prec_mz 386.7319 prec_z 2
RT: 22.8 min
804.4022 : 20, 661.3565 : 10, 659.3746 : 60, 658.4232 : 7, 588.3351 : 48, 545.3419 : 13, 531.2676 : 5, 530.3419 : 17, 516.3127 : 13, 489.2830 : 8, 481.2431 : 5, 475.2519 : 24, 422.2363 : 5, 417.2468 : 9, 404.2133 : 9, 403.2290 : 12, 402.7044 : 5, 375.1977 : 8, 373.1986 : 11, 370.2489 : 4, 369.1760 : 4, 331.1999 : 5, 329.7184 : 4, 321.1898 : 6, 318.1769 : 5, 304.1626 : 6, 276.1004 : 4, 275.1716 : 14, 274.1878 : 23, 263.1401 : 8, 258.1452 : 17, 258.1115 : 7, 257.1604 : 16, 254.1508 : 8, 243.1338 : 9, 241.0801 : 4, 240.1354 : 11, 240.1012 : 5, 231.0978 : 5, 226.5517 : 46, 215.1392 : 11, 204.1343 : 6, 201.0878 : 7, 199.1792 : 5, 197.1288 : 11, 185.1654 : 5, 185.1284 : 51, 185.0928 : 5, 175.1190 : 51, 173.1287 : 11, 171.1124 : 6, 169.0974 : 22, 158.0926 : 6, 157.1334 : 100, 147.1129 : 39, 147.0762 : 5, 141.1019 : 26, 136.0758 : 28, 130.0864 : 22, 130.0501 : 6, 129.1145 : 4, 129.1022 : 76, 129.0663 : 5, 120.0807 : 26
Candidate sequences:
- LALAEQK (confidence 0.99)
Calculated mass: 771.4491 Da
Precursor error: +0.2 ppm
Explained intensity: 46%
From protein: Beta sliding clamp (dnaN, A0ABX5QS69)
Position in protein: 178-184
Species: Fervidobacterium changbaicum
Measured neutral mass: 771.449 Da
Stretches of unproven order: none
Annotated peaks: a2+ at 157.1334, y1-H2O+ at 129.1022, y6+ at 659.3746, b2+ at 185.1284, y5+ at 588.3351, y1+ at 147.1129, y4+ at 475.2519, y1-NH3+ at 130.0864, y2-NH3+ at 258.1452, y2-H2O+ at 257.1604, y2+ at 275.1716, y3+ at 404.2133

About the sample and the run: The sample was taken from Fervidobacterium changbaicum. Conditions of this sample: strain: CBS-1; genome: CP026721. Digestion enzyme: trypsin. Data acquired on Orbitrap Exploris 480.